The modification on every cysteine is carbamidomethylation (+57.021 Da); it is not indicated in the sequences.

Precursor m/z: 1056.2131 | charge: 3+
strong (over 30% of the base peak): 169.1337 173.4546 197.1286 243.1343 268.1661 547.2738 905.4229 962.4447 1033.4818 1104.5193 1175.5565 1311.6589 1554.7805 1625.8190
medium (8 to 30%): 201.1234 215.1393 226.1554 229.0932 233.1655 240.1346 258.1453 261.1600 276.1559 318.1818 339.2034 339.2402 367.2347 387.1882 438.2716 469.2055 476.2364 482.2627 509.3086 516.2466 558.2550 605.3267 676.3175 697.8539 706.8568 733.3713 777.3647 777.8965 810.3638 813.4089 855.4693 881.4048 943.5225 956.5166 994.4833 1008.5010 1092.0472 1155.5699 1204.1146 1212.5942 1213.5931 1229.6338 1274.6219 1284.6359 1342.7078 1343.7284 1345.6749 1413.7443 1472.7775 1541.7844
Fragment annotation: 605.3267 [y6+], 855.4693 [y8+], 956.5166 [y9+], 1229.6338 [y11+], 1342.7078 [y12+], 1413.7443 [y13+], 1204.1146 [y23++], 261.1600 [b2+], 318.1818 [b3+], 1212.5942 [y11-NH3+], 233.1655 [a2+], 1213.5931 [y11-NH3+ M+1]
Candidate: FLGLSEIPKPDDAADALAICITHINSLGSK
Assignment confidence: 90%
Molecular formula: C140H228N36O45S | Calculated monoisotopic mass: 3165.6380 Da | Error: -6.5 ppm | Observed mass: 3165.617 Da | Residues the ladder does not order: F1-L2, L4-I7, P8-L17, C20-I21, H23-I24, N25-K30

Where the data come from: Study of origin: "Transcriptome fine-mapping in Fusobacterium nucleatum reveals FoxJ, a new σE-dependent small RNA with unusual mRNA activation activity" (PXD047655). Biological source: Fusobacterium nucleatum subsp. nucleatum ATCC 23726. Conditions of this sample: strain: ATCC 23726; material: cells; genome: NZ_CP028109.1. Digestion enzyme: trypsin. The instrument was Orbitrap Fusion, and the fragmentation method was HCD.